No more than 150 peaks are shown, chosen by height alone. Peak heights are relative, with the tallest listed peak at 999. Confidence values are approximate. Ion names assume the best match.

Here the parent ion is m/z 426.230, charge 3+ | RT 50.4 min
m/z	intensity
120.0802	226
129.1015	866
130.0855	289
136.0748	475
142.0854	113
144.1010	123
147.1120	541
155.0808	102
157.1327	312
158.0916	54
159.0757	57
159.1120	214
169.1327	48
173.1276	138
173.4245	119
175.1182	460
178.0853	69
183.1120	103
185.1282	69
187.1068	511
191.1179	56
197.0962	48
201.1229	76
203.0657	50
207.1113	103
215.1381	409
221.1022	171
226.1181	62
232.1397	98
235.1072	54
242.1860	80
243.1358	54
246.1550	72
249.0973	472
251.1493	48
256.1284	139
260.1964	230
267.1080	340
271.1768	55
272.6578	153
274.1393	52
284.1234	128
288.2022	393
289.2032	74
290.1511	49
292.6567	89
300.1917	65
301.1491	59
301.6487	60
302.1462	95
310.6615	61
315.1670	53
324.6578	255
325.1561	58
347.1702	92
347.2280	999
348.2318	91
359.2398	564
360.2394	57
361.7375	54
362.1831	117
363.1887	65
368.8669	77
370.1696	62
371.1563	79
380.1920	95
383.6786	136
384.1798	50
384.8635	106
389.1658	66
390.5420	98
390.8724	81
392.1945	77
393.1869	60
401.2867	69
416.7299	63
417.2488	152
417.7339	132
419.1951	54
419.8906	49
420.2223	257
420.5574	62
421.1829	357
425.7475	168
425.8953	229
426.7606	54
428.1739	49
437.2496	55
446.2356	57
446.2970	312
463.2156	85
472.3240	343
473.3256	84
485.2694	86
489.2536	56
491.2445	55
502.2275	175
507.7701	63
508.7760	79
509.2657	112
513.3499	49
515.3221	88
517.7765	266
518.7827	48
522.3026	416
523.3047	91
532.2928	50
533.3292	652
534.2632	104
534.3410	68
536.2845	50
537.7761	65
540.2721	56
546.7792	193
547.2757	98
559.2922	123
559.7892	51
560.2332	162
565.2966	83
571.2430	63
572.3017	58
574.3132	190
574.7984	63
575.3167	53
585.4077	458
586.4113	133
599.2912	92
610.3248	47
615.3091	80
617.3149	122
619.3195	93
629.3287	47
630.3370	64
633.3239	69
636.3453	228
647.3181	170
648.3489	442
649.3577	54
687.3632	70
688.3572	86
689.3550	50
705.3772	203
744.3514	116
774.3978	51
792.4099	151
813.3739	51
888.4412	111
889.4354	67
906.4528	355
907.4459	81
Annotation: 147.1120: y1; 260.1964: y2; 347.2280: y3; 446.2970: y4; 533.3292: y5; 648.3489: y6; 705.3772: y7; 792.4099: y8; 906.4528: y9; 546.7792: y10^2; 185.1282: b2; 485.2694: b4; 243.1358: b4^2; 572.3017: b5; 629.3287: b6; 315.1670: b6^2; 744.3514: b7; 129.1015: y1-H2O; 130.0855: y1-NH3; 242.1860: y2-H2O; 215.1381: y4-NH3^2; 515.3221: y5-H2O; 687.3632: y7-H2O; 774.3978: y8-H2O; 888.4412: y9-H2O; 537.7761: y10-H2O^2; 813.3739: b8-H2O; 157.1327: a2; 420.2223: p-H2O^3; 256.1284: int(SVS-H2O); 274.1393: int(SVS); 300.1917: int(VSL); 389.1658: int(DSVS); 348.2318: y3 isotope; 420.5574: p-H2O^3 isotope; 547.2757: y10^2 isotope; 649.3577: y6 isotope
Candidate: ALK(+58.01)NSGDSVSLK
Reliability: likely

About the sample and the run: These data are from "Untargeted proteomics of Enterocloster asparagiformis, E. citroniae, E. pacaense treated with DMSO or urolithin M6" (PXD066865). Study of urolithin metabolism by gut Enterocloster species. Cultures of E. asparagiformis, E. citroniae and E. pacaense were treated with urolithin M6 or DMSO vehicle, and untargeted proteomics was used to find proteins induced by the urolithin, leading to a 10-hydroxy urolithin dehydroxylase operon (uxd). Recorded for this sample: material: cell lysate; treatment: vehicle (DMSO); time: 4 h. Enzyme used for proteolysis: trypsin. Instrument = Orbitrap Fusion.